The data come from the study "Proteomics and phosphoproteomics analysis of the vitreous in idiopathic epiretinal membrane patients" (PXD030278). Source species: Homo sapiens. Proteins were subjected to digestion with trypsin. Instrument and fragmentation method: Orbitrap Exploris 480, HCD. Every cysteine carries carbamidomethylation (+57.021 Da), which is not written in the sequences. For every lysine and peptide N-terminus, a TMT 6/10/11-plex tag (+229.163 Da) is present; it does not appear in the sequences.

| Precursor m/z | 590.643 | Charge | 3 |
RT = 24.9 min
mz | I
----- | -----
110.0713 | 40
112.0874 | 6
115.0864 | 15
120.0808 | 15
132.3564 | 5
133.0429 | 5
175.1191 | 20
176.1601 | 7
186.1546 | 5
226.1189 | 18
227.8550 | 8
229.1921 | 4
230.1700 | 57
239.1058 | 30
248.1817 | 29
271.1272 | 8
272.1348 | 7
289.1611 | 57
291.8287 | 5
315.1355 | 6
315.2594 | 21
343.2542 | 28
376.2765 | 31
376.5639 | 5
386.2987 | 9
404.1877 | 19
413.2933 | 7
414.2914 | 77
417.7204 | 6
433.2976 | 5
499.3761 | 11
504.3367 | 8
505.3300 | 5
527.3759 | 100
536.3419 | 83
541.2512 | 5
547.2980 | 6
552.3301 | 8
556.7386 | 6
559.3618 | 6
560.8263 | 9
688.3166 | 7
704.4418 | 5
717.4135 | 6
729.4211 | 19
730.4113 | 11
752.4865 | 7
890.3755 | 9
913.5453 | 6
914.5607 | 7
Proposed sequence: LAIPQQSDFHN(deam)NR
Match probability: 99%
Modifications: deamidation on N11
Calculated mass: 1768.9059 Da
Explained intensity: 59%
Cleavages seen: 10 of 12
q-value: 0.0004
Organism: Homo sapiens
Precursor neutral mass: 1768.907 Da
Residues whose order the peaks leave open: P4-Q5, S7-D8
What each peak is: 527.3759 = b3 | 414.2914 = b2 | 289.1611 = y2 | 230.1700 = tag ion | 110.0713 = imm. H | 343.2542 = b1 | 315.2594 = a1 | 175.1191 = y1 | 404.1877 = y3 | 226.1189 = internal PQ | 120.0808 = imm. F | 499.3761 = a3 | 890.3755 = y7 | 386.2987 = a2 | 271.1272 = y4^2 | 688.3166 = y5 | 272.1348 = y2-NH3 | 752.4865 = b5 | 112.0874 = imm. R-NH3 | 541.2512 = y4